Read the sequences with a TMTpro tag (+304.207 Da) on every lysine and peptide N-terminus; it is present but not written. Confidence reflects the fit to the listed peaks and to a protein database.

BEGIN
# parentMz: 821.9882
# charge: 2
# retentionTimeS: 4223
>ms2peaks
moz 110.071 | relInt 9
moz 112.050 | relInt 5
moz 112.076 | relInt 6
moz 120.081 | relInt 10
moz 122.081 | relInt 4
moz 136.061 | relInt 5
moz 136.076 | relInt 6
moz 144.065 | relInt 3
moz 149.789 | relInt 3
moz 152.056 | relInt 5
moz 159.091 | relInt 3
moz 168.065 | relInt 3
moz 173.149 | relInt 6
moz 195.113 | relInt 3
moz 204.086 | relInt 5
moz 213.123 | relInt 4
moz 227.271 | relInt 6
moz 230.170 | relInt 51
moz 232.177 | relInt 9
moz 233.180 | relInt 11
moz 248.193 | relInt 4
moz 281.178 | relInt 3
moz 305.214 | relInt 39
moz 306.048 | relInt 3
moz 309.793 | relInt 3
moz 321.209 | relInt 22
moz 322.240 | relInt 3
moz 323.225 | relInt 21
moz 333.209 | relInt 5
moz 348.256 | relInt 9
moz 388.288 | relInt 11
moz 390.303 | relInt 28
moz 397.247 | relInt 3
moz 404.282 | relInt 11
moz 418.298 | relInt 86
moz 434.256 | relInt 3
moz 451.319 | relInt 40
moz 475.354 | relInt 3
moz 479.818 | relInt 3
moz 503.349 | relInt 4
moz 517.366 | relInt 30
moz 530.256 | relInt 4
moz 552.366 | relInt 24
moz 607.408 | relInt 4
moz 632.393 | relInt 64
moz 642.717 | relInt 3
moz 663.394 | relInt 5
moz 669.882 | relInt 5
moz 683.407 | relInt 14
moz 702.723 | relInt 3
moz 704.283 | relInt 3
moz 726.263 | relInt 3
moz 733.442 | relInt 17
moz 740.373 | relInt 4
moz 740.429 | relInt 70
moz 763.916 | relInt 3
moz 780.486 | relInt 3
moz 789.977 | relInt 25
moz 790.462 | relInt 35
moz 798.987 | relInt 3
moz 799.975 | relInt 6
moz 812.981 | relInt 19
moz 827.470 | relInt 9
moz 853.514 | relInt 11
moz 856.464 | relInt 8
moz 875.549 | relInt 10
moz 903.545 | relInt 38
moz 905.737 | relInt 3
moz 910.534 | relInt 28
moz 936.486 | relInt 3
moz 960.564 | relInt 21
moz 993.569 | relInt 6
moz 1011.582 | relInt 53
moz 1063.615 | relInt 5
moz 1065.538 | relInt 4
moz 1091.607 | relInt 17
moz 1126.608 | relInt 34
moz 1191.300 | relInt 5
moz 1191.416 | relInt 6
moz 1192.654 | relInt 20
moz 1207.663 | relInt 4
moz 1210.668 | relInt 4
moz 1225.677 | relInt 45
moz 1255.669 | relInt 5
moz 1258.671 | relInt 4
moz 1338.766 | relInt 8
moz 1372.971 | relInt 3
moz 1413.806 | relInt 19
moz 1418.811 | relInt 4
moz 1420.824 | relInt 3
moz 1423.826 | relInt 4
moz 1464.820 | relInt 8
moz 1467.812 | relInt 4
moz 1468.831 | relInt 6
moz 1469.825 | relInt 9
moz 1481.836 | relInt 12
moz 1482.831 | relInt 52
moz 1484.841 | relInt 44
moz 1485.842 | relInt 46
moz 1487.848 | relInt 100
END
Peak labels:
  418.298 b1
  740.429 y4
  632.393 b3
  1011.582 y7
  1225.677 y9
  451.319 y1
  305.214 cleaved tag
  903.545 b6
  790.462 b5
  1126.608 y8
  517.366 b2
  910.534 y6
  390.303 a1
  552.366 y2
  960.564 b7
  1192.654 b9
  812.981 precursor-18^2
  1091.607 b8
  733.442 b4
  683.407 y3
  853.514 y5
  875.549 a6
  993.569 y7-18
  1063.615 a8
  1207.663 y9-18
Leading candidate: LVDTGIGMTK
Posterior probability: 0.70
Could also be: IVDTGIGMTK, 0.25
Mass alone cannot separate the I and L versions.
Neutral mass: 1641.962 Da

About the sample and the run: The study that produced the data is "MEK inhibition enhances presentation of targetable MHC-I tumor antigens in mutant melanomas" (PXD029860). Source species: Homo sapiens. MHC-I peptide immunoprecipitation from melanoma cell lines treated with MEK inhibitors (binimetinib or trametinib), multiplexed quantitative LC-MS/MS on Orbitrap Q Exactive HF-X or Orbitrap Exploris 480. Sample details: strain: SK-MEL-28; material: melanoma cells. Enzyme: trypsin. The measurements used Orbitrap Exploris 480 as the mass spectrometer and HCD for fragmentation.